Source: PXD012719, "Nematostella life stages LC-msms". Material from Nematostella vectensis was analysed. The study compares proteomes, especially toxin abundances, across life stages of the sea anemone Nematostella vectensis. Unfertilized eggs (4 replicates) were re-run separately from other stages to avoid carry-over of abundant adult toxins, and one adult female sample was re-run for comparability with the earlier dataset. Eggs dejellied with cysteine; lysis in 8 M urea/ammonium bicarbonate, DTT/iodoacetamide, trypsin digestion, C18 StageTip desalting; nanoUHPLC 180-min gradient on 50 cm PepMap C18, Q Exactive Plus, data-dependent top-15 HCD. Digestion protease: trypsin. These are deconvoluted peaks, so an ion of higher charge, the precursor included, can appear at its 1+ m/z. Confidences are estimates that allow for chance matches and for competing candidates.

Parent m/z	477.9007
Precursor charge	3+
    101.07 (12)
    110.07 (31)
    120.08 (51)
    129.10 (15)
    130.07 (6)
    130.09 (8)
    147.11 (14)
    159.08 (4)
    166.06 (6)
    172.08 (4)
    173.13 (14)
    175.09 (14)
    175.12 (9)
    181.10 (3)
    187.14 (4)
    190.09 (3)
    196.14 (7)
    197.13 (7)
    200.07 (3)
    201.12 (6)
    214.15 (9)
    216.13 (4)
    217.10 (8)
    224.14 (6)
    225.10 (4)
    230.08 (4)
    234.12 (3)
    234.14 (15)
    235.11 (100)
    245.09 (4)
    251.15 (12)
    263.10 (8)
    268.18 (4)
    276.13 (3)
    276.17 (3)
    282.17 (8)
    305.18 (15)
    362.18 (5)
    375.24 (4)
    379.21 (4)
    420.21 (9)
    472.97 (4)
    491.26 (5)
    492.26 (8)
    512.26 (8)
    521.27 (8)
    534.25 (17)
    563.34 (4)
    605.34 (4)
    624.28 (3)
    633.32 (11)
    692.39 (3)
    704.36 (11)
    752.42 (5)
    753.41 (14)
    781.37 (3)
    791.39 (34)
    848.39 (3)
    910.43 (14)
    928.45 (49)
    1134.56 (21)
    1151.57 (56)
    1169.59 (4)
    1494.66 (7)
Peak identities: {"147.11": "y1", "234.14": "y2", "305.18": "y3", "420.21": "y4", "534.25": "y5", "633.32": "y6", "704.36": "y7", "791.39": "y8", "928.45": "y9", "521.27": "y10++", "1169.59": "y11", "263.10": "b2", "129.10": "y1-H2O", "130.09": "y1-NH3", "216.13": "y2-H2O", "910.43": "y9-H2O", "512.26": "y10-H2O++", "245.09": "b2-H2O", "624.28": "b5-NH3", "781.37": "b7-H2O", "235.11": "a2", "159.08": "internal SA", "225.10": "internal HS", "230.08": "internal ND", "251.15": "internal IH", "276.13": "internal FQ", "379.21": "internal QIH", "101.07": "imm(Q)", "110.07": "imm(H)", "120.08": "imm(F)"}
Peptide: DFQIHSAVNDASK
Confidence: 0.99
Next best: none
Modifications: none
Chemical formula: C61H94N18O22
Mass error: +0.9 ppm
Matched intensity: 64%
From protein: Voltage-dependent anion-selective channel protein 2 (NEMVEDRAFT_v1g194326, A7SWS9)
Protein's organism: Nematostella vectensis